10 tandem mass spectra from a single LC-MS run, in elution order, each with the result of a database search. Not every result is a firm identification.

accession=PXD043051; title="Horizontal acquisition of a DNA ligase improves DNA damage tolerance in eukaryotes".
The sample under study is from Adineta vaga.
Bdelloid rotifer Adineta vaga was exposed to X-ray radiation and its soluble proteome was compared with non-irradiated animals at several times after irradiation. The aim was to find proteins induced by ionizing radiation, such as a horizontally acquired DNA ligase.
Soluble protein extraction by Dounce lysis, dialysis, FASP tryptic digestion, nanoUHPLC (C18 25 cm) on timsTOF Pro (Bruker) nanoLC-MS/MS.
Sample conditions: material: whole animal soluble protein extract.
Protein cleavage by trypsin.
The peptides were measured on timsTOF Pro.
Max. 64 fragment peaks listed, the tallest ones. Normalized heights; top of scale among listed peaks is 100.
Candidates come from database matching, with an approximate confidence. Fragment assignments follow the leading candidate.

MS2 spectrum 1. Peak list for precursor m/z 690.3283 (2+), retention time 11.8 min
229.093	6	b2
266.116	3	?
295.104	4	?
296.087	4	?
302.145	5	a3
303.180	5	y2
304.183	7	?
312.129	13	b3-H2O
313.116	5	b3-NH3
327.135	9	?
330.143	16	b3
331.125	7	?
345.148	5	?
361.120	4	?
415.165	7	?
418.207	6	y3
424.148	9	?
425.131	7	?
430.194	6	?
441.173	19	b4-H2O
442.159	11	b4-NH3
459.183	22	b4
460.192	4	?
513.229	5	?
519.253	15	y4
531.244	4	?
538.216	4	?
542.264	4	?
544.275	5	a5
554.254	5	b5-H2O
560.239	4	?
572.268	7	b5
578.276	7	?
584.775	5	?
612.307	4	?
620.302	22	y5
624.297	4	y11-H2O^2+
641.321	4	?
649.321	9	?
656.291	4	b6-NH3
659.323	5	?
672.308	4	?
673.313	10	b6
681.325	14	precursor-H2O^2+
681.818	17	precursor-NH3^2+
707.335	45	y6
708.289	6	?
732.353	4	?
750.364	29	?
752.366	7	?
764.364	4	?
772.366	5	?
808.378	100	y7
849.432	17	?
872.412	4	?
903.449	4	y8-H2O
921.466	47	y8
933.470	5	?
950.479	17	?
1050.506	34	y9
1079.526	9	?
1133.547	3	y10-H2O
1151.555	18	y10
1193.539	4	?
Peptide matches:
- NNTEITSTTDQR, 99%

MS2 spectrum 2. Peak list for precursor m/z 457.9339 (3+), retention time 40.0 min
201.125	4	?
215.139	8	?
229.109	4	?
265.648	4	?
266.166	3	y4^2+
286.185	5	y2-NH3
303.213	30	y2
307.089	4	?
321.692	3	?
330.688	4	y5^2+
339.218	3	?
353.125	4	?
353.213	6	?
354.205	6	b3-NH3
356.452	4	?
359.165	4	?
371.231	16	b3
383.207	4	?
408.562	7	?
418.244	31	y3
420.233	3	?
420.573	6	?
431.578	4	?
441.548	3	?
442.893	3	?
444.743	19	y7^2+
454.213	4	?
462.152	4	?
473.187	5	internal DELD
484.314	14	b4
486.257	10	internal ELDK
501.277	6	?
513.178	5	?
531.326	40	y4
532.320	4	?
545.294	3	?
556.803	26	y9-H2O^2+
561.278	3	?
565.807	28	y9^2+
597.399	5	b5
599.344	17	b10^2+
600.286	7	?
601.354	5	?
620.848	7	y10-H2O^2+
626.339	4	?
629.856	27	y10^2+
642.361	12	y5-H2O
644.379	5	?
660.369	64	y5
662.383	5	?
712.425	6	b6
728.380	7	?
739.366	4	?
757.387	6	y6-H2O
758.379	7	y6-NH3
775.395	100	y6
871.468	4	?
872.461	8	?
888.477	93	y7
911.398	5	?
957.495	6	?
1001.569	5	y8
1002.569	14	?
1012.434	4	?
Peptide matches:
- LKEILDELDKR, 99%

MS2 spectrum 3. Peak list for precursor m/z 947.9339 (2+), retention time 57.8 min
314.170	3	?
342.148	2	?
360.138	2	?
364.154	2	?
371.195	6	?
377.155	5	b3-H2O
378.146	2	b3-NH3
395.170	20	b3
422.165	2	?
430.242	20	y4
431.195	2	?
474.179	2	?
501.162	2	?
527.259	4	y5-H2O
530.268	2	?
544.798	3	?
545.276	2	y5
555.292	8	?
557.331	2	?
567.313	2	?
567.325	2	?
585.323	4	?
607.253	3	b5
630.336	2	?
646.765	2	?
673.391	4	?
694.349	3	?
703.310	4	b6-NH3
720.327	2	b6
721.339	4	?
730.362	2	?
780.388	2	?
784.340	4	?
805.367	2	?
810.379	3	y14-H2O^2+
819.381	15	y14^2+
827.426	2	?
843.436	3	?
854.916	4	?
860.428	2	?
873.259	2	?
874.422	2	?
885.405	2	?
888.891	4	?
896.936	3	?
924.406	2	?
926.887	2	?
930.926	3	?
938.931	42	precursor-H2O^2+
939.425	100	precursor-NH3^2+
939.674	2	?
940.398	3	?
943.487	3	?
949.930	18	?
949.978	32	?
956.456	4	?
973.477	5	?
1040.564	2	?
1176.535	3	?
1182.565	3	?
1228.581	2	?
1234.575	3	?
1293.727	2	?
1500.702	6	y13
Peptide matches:
- QEHPDLSEVEWDPTGR, 90%

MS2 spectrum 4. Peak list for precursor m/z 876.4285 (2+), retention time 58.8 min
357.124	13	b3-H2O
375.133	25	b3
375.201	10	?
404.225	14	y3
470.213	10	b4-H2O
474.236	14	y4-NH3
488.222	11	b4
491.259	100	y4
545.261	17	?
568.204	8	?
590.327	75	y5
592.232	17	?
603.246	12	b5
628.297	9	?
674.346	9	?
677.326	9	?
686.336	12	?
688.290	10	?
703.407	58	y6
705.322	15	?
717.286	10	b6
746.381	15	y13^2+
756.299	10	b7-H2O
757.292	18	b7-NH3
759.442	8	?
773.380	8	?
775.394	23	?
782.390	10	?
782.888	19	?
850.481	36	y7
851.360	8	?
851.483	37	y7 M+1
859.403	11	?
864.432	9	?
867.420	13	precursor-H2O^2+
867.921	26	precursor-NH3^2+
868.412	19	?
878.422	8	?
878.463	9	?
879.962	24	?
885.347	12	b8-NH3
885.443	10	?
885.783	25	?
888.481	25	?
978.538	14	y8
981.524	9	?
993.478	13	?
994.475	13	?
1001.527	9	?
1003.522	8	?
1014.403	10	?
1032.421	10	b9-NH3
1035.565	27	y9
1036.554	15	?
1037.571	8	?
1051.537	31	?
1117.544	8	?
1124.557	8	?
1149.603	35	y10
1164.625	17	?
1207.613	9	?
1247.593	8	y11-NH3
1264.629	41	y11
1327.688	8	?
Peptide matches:
- EMNLDNGQFLVSTQR, 99%

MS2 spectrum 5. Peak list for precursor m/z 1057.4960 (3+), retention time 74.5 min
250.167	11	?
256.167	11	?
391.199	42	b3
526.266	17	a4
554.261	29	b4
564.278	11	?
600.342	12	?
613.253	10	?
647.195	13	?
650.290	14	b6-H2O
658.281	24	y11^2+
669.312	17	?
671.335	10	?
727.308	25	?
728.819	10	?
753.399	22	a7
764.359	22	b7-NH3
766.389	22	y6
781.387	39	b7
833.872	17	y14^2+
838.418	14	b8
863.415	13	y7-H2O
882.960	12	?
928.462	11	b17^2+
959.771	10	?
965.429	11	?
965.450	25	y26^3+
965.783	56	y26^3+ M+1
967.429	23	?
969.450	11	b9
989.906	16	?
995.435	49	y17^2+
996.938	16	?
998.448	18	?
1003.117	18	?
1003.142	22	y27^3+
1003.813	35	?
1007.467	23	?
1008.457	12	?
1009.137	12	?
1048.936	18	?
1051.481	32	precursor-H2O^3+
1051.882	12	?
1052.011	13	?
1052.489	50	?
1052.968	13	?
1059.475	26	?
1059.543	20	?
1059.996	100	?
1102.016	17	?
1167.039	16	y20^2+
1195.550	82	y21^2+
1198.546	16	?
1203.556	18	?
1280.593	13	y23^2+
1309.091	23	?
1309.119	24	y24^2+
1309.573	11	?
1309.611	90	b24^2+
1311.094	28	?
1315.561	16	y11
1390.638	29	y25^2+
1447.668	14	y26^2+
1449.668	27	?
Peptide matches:
- YLNYGGIGMVIGHEITHGFDDDGRQYDK, 90%

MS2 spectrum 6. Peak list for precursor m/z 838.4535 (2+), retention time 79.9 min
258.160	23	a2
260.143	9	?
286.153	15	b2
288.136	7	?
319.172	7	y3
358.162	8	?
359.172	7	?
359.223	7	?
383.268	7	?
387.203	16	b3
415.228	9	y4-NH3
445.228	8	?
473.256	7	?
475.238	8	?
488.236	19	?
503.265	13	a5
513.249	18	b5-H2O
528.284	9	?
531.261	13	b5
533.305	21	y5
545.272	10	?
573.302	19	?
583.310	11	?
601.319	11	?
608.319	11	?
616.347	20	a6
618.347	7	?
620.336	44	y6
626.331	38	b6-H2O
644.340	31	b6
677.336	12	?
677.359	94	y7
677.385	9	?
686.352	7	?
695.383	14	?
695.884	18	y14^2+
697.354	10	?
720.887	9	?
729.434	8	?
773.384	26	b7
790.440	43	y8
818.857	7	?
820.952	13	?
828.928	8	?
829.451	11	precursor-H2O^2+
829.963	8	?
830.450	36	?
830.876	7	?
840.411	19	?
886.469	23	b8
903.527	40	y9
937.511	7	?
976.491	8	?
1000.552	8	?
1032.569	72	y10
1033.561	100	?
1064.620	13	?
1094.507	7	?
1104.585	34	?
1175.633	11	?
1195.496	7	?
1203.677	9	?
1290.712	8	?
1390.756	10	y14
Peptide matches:
- WVTSGIELIGSTLGSR, 98%

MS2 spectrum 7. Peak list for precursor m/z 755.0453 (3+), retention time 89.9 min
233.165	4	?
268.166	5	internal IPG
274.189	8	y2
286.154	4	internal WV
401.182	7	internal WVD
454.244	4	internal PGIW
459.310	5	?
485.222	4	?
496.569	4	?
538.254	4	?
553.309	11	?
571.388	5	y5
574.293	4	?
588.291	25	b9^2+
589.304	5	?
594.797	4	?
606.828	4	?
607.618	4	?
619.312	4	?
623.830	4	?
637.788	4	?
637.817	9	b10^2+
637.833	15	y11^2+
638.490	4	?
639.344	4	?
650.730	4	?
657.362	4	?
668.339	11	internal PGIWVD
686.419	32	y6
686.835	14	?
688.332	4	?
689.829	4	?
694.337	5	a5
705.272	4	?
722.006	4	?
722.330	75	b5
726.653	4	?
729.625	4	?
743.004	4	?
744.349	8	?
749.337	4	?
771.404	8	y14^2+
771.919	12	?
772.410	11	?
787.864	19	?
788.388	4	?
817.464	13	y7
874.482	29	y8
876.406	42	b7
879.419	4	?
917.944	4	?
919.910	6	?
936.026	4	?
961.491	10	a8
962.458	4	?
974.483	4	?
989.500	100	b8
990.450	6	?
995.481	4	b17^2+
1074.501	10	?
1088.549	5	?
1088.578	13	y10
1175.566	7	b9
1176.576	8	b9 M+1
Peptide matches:
- RC[+57.0215]EYIPGIWVDGMDILAVR, 90%

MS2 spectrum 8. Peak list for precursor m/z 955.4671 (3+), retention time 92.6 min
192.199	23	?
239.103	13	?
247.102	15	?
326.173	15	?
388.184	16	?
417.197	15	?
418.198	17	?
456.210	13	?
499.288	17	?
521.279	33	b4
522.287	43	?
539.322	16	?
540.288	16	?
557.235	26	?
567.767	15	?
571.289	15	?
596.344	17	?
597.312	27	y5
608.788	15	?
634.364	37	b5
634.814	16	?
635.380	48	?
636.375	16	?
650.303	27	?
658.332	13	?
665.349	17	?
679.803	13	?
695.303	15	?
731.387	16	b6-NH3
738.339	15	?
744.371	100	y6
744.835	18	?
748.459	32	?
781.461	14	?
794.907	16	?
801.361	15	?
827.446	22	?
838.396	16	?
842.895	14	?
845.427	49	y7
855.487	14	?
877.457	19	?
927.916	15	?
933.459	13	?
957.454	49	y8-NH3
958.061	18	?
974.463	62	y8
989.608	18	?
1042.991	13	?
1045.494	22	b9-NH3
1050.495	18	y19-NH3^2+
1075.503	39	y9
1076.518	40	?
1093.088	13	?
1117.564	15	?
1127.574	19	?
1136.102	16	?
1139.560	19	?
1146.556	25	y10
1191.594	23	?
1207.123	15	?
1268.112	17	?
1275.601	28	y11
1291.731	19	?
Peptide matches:
- IIYMINQGEQLGQTEATETFFAMTK, 90%

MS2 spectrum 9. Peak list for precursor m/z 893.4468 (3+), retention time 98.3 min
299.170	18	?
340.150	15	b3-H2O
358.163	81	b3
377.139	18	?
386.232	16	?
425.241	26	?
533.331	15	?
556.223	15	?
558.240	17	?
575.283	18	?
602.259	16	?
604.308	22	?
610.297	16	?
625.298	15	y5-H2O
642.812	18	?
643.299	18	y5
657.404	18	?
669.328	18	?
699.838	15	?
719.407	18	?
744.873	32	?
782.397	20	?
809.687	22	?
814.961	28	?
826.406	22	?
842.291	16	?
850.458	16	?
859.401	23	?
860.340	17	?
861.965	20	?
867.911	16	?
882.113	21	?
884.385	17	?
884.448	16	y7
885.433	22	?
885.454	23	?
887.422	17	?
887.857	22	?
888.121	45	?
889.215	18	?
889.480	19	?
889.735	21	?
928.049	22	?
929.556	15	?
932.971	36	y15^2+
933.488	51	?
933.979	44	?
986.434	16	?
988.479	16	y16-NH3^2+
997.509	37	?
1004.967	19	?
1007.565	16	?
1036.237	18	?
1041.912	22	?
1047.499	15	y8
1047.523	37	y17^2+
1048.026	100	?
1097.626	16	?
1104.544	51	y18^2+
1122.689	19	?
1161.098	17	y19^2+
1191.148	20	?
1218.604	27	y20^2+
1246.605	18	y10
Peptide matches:
- ELDINTQTLYQLAQYIQEAMHR, 80%
- ELDINTQTLYQLAQYLQEAMHR, 10%

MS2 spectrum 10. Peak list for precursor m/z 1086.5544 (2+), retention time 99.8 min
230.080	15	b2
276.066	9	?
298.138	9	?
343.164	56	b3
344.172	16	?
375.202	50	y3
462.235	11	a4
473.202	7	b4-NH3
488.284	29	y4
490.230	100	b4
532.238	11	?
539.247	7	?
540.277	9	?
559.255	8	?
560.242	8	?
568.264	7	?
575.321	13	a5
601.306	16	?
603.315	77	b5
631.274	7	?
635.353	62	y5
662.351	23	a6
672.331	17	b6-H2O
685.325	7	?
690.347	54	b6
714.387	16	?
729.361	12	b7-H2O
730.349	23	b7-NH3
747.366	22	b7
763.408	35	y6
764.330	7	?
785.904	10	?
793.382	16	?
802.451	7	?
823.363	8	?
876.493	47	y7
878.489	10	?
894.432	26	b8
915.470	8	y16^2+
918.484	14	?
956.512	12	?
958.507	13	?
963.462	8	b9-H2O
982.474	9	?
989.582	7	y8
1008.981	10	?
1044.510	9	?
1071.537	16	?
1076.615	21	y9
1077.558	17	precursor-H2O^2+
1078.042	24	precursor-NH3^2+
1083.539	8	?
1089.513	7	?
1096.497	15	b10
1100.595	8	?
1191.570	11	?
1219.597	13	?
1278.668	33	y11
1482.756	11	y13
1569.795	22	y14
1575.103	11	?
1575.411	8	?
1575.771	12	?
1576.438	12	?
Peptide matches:
- NDIFLSGFSDSILQFIAER, 99%